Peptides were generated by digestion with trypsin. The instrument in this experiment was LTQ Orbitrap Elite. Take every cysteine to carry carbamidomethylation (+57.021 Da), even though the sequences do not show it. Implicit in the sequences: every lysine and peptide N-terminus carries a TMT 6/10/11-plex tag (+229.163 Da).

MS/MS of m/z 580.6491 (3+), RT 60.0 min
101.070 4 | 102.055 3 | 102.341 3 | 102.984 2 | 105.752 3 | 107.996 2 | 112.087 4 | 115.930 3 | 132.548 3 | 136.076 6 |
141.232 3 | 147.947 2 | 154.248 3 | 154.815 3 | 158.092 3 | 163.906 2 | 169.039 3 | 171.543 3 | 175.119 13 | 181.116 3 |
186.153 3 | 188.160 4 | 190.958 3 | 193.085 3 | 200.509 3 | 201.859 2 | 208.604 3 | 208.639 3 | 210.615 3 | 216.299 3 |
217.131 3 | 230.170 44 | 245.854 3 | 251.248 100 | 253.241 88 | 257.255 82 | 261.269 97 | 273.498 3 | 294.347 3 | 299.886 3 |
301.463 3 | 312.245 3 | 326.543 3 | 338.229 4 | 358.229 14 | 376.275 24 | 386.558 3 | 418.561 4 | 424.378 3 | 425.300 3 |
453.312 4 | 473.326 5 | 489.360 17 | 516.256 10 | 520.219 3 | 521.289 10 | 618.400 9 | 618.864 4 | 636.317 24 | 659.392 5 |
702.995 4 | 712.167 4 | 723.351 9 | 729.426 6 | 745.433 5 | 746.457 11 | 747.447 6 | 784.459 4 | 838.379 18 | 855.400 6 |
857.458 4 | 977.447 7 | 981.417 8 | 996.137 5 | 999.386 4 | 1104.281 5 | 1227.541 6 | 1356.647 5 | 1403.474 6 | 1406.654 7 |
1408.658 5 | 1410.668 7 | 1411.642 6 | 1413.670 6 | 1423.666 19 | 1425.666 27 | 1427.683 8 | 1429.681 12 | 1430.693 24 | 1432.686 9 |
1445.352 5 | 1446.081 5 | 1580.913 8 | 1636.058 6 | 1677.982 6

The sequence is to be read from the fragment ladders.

The precursor, m/z 580.6491 with charge state 3+, has neutral mass 1738.925 Da.

y ladder (C-terminus first), start = water + proton (19.018):
y1 376.275: +357.257 = K(+229.16)
y2 489.360: +113.085 = L/I
y3 618.400: +129.040 = E
y4 746.457: +128.057 = Q
Subtract the last y ion from the whole peptide (MH+): 993.48 = a stretch that the mass alone does not identify

b series from the N-terminal end, starting value H+ (1.007):
b1 358.229: +357.222 = Q with the terminal +229.16
b2 521.289: +163.060 = Y
b3 636.317: +115.028 = D
b4 723.351: +87.034 = S
b5 838.379: +115.028 = D

Joining the ladders at b 838.379 and y 746.457: 156.10 = R

Result: QYDSDRQELK, 1738.926 Da (calculated). These steps cannot tell L from I.

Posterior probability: 0.99
Marked peaks: y(1) +K at 376.275, y(2) +L at 489.360, y(3) +E at 618.400, y(4) +Q at 746.457, b(1) +Q at 358.229, b(2) +Y at 521.289, b(3) +D at 636.317, b(4) +S at 723.351, b(5) +D at 838.379, y(4)-17 at 729.426, b(6)-17 at 977.447, Imm-Q at 101.070, Imm-E at 102.055, Imm-R-17 at 112.087, Imm-Y at 136.076, intact tag at 230.170